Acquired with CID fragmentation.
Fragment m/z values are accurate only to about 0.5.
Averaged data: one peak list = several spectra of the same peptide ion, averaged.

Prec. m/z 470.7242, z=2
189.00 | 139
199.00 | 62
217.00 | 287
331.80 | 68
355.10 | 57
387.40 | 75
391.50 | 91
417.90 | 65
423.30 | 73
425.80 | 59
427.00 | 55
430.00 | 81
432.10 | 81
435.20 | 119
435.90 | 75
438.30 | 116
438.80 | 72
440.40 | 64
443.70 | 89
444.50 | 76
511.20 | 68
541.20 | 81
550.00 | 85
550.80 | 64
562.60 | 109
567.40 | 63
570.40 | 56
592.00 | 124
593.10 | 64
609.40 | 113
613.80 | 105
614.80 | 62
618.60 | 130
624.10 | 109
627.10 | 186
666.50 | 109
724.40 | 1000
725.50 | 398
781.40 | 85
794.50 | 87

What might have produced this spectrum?
SEDWYLK (confidence 0.98)

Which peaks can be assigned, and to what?
423.30 (y3); 609.40 (y4); 724.40 (y5); 217.00 (b2); 794.50 (b6); 199.00 (b2-H2O); 189.00 (a2); 725.50 (y5 isotope)

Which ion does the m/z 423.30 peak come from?
m/z 423.30, ion y3, the last 3 residues (YLK), charge 1+.

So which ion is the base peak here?
m/z 724.40 is labelled y5, which refers to the last 5 residues (DWYLK), charge 1+.

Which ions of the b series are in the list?
b2 and b6.

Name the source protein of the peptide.
tRNA (32-2'-O)-methyltransferase regulator trm732 (trm732, O60081), residues 37 to 43.